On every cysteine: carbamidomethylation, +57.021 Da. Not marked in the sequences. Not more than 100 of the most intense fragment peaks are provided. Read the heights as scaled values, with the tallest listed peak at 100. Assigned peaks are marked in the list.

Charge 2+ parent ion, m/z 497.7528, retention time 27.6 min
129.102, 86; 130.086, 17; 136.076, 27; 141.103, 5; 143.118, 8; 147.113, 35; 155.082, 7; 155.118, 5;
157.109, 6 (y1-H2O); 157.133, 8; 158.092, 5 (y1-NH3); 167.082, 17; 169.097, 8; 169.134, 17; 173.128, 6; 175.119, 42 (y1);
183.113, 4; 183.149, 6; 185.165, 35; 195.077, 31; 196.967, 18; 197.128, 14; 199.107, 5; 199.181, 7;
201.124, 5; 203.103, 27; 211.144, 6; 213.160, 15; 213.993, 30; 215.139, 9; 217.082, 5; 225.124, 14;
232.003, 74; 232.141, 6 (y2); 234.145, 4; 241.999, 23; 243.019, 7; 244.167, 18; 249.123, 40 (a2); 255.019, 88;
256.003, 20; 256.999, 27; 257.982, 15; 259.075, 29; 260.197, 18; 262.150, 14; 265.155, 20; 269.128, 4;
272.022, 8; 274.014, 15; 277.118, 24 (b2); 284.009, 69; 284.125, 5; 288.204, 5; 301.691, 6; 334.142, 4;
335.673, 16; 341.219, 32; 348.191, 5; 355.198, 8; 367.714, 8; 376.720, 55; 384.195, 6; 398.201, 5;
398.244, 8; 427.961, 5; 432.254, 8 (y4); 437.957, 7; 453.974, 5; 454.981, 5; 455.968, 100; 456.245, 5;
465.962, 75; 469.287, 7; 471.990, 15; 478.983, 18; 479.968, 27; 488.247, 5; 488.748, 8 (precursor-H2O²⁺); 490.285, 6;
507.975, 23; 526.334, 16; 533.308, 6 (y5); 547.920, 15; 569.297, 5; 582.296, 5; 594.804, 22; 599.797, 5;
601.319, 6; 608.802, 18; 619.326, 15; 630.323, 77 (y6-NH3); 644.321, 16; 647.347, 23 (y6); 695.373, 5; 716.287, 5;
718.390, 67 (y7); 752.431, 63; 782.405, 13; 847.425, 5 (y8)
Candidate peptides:
1. FEANTTVGR: very strong
PTMs: none
Elemental formula: C42H67N13O15
Calculated monoisotopic mass: 993.4880 Da
Matched intensity: 16%
Protein: Peroxiredoxin-6 (PRDX6, P30041)
Location: 14-22
Neutral mass: 993.491 Da
Order not shown by the fragments: T6-V7

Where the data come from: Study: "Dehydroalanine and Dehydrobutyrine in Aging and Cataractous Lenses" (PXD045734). The sample under study is from Homo sapiens. Conditions of this sample: material: lens fiber cells; extract: urea-insoluble fraction; lens region: cortex. The enzyme used for digestion was trypsin. Instrument used: Q Exactive. Fragmentation used: HCD.